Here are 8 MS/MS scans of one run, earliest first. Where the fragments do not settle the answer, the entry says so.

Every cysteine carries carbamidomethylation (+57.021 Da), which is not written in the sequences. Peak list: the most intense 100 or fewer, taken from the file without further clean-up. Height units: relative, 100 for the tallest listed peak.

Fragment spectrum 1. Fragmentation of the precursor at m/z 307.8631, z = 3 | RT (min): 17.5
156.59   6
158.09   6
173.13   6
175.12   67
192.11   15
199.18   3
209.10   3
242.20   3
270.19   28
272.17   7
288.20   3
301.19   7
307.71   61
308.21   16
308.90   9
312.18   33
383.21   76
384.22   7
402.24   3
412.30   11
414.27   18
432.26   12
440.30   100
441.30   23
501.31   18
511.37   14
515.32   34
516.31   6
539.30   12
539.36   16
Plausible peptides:
  RVLAVAHR (likely, 70%)
  none of these (long shot, 30%)
Fragment ions: y1 at 175.12 | y2 at 312.18 | y2++ at 156.59 | y3 at 383.21 | y3++ at 192.11 | b4 at 440.30 | b5 at 539.36 | y1-NH3 at 158.09 | a4 at 412.30 | a5 at 511.37 | AH internal at 209.10 | y3 M+1 at 384.22 | b4 M+1 at 441.30

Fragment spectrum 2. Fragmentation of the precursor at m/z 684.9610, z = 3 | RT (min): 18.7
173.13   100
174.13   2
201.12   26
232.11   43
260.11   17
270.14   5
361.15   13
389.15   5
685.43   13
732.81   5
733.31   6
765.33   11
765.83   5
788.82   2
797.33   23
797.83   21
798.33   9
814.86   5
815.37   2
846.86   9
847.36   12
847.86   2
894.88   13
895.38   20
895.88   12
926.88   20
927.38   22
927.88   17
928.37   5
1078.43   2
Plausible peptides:
  TVCVEASEVHQM(+15.99)EQM(+15.99)DK (very likely, 90%)
Residues whose order the peaks leave open: T1-V2, A6-V9, H10-K17
Fragment ions: y8 at 1078.43 | y12++ at 732.81 | y13++ at 797.33 | y14++ at 846.86 | y15++ at 926.88 | b2 at 201.12 | b3 at 361.15 | y13-CH4SO++ at 765.33 | y13-NH3++ at 788.82 | y14-CH4SO++ at 814.86 | y15-CH4SO++ at 894.88 | a2 at 173.13 | VC-CO internal at 232.11 | VC internal at 260.11 | CVE internal at 389.15 | a2 M+1 at 174.13 | y12++ M+1 at 733.31 | y13-CH4SO++ M+1 at 765.83 | y13++ M+1 at 797.83 | y13++ M+2 at 798.33 | y14-CH4SO++ M+1 at 815.37 | y14++ M+1 at 847.36 | y14++ M+2 at 847.86 | y15-CH4SO++ M+1 at 895.38 | y15-CH4SO++ M+2 at 895.88 | y15++ M+1 at 927.38 | y15++ M+2 at 927.88 | y15++ M+3 at 928.37

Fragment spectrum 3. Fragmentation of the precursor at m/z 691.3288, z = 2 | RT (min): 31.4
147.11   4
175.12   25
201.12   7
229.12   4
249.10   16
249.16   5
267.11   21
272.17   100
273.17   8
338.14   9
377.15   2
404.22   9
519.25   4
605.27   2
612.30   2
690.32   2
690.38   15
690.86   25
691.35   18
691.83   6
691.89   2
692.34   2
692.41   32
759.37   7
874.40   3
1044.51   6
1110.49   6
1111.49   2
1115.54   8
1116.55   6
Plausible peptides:
  EHAGIDFPQDPR (near certain, 99%)
Residues whose order the peaks leave open: E1-H2, G4-I5, P8-D10
Fragment ions: y1 at 175.12 | y2 at 272.17 | y5 at 612.30 | y6 at 759.37 | y7 at 874.40 | y9 at 1044.51 | y10 at 1115.54 | b2 at 267.11 | b3 at 338.14 | b10 at 1110.49 | b2-H2O at 249.10 | b4-H2O at 377.15 | b6-H2O at 605.27 | ID-CO internal at 201.12 | ID internal at 229.12 | y2 M+1 at 273.17 | b10 M+1 at 1111.49 | y10 M+1 at 1116.55

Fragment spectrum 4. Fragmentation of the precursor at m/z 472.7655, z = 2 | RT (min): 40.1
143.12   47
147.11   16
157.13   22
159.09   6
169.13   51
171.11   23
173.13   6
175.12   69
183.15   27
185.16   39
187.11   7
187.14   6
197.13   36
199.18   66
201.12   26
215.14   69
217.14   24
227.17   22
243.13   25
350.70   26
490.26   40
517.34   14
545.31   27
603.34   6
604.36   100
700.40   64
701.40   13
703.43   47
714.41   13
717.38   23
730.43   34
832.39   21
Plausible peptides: no confident match

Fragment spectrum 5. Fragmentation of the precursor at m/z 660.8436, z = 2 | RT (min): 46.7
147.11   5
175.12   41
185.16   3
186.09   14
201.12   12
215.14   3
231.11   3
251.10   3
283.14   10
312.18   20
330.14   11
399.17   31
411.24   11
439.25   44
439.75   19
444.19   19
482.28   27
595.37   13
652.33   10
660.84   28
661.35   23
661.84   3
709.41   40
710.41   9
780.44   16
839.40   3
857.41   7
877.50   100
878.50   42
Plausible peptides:
  (-17.03)-QFANPANLAVHR (near certain, 99%)
Residues whose order the peaks leave open: Q1-A3
Fragment ions: y1 at 175.12 | y2 at 312.18 | y3 at 411.24 | y4 at 482.28 | y5 at 595.37 | y6 at 709.41 | y7 at 780.44 | y8 at 877.50 | y8++ at 439.25 | b3 at 330.14 | b4 at 444.19 | b8 at 839.40 | a2 at 231.11 | parent-NH3++ at 652.33 | parent++ at 660.84 | AN internal at 186.09 | ANP internal at 283.14 | y8++ M+1 at 439.75 | parent++ M+1 at 661.35 | y6 M+1 at 710.41 | y8 M+1 at 878.50

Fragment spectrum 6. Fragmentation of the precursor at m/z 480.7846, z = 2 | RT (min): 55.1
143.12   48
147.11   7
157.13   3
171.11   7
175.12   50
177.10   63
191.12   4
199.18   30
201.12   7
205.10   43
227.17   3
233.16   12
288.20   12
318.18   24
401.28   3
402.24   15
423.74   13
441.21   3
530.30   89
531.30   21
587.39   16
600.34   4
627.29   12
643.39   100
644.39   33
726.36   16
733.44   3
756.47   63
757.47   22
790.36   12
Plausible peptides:
  GFLLQNLR (near certain, 98%)
Residues whose order the peaks leave open: G1-F2
Fragment ions: y1 at 175.12 | y2 at 288.20 | y3 at 402.24 | y4 at 530.30 | y5 at 643.39 | y6 at 756.47 | b2 at 205.10 | b3 at 318.18 | a2 at 177.10 | LL-CO internal at 199.18 | LL internal at 227.17 | y4 M+1 at 531.30 | y5 M+1 at 644.39 | y6 M+1 at 757.47

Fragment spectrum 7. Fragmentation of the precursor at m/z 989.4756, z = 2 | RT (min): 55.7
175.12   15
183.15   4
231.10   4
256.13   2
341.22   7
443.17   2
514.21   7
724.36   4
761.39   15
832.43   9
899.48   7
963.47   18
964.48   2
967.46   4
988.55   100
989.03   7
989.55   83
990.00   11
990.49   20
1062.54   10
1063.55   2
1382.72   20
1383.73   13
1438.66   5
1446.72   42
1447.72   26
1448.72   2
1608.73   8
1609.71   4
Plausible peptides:
  TEETAPTWVMAPM(+15.99)VATAR (very likely, 90%)
Residues whose order the peaks leave open: T1-E2, E3-A5, P6-W8, P12-A17
Fragment ions: y1 at 175.12 | y7 at 761.39 | y8 at 832.43 | y9 at 963.47 | y10 at 1062.54 | y13 at 1446.72 | b2 at 231.10 | y9-CH4SO at 899.48 | y13-CH4SO at 1382.72 | b4-H2O at 443.17 | b5-H2O at 514.21 | y9 M+1 at 964.48 | y10 M+1 at 1063.55 | y13-CH4SO M+1 at 1383.73 | y13 M+1 at 1447.72 | y13 M+2 at 1448.72

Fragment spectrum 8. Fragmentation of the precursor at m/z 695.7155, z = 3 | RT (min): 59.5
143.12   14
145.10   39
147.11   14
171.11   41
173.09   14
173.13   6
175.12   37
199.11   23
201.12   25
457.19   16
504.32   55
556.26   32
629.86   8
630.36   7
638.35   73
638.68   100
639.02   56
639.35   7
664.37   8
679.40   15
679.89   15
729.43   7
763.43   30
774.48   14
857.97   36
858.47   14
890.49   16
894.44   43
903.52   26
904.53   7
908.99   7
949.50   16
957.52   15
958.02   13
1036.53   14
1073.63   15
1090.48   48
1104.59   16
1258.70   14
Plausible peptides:
  TAPTEEVVGQGLEAAKPFIK (very likely, 90%)
Residues whose order the peaks leave open: T1-A2, P3-T4, E5-V7, G9-Q10, G11-L12, A14-K16, P17-I19
Fragment ions: y1 at 147.11 | y4 at 504.32 | y7 at 774.48 | y8 at 903.52 | y10 at 1073.63 | y12 at 1258.70 | y12++ at 629.86 | y13++ at 679.40 | y16++ at 857.97 | y18+++ at 638.35 | b2 at 173.09 | a2 at 145.10 | PTEE internal at 457.19 | PTEEV internal at 556.26 | y12++ M+1 at 630.36 | y18+++ M+1 at 638.68 | y18+++ M+2 at 639.02 | y18+++ M+3 at 639.35 | y13++ M+1 at 679.89 | y16++ M+1 at 858.47 | y8 M+1 at 904.53

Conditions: Sample details: organism: Homo sapiens; material: dental calculus (ancient). Digested with trypsin. Spectra from Q Exactive HF.